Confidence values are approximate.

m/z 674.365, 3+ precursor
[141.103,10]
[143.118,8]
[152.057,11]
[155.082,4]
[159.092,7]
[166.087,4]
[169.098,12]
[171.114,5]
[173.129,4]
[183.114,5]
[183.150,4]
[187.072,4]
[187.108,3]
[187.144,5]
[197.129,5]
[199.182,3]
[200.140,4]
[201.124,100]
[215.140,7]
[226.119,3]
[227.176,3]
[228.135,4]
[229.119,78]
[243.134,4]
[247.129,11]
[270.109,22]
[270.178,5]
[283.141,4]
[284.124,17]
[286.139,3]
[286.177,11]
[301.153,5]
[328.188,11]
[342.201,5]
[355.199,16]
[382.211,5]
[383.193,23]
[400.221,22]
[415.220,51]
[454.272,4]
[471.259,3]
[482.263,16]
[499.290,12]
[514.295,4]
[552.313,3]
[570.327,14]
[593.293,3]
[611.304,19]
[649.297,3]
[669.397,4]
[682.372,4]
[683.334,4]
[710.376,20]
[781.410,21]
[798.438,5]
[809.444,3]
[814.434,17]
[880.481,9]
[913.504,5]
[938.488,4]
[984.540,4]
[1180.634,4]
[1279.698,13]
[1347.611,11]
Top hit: DIVPGDIVEVAVGDKVPADL - 0.60; else DIVPGDIVEVAVGDKVPADI - 0.35
Precursor neutral mass: 2020.073 Da
Interpreted peaks for the leading candidate:
ion	m/z
int. PA-CO	141.103
int. VA-CO	143.118
int. PG	155.082
int. PA	169.098
int. VA	171.114
int. AD	187.072
int. VP	197.129
a_2	201.124
int. AVG	228.135
b_2	229.119
y_2	247.129
int. PGD	270.109
int. PAD	284.124
int. GDI	286.139
int. GDK	301.153
b_3	328.188
int. IVE	342.201
int. PGDI	383.193
int. VGDK	400.221
y_4	415.220
a_5	454.272
b_5	482.263
int. PGDIVE	611.304
b_7	710.376
b_8	809.444
y_8	814.434
y_9	913.504
b_9	938.488
y_10	984.540

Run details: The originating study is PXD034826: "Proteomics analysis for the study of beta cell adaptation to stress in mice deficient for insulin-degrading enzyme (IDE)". The sample was sourced from Mus musculus. Sample conditions: strain: NOD; material: pancreatic islets. Digest: trypsin. Mass spectrometer used: timsTOF. Where isotope peaks gave a fragment's charge, it was converted to its singly charged m/z.